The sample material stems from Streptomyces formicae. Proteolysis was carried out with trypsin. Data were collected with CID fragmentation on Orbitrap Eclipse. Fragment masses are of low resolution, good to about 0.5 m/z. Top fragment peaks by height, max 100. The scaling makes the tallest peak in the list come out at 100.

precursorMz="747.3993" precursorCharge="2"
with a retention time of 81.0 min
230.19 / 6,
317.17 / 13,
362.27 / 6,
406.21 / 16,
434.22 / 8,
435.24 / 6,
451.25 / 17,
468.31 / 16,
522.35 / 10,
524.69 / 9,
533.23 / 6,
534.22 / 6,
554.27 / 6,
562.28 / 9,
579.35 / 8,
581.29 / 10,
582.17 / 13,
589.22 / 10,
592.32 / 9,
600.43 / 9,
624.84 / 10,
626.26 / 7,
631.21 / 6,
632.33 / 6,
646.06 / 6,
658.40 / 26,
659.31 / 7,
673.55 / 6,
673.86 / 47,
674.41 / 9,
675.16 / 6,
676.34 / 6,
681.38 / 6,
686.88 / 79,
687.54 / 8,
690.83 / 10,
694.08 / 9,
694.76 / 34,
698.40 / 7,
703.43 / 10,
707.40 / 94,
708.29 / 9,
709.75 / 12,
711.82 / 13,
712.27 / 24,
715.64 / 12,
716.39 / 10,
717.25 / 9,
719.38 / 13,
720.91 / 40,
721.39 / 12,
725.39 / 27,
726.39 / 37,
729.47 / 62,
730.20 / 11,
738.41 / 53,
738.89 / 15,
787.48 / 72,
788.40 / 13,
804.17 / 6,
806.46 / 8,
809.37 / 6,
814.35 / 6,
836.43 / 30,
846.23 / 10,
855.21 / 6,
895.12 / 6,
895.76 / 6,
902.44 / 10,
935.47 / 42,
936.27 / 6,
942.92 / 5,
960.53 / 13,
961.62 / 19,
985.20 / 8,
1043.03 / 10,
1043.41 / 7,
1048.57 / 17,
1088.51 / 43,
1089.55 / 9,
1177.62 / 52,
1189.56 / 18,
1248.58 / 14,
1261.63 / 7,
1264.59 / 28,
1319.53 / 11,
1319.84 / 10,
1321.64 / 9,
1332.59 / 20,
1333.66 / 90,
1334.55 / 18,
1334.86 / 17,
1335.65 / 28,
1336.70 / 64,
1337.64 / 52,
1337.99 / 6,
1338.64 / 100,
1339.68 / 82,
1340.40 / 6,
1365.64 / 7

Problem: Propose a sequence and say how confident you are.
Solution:
* [TMTpro]-TWDEVLEAAR (99%)

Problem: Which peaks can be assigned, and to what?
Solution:
y3 317.17
y6 658.40
y7 787.48
y8 902.44
y9 1088.51
b1 406.21
b2 592.32
b3 707.40
b4 836.43
b5 935.47
b6 1048.57
b7 1177.62
b8 1248.58
b9 1319.84
p-H2O^2 738.41
y6+i 659.31
b3+i 708.29
y7+i 788.40
b5+i 936.27
y9+i 1089.55

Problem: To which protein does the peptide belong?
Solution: N-Acetyl-D-glucosamine ABC transport system, sugar-binding protein (KY5_5558c, A0A291QGC8), residues 179 to 188.

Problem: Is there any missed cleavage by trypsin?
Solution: No missed cleavages.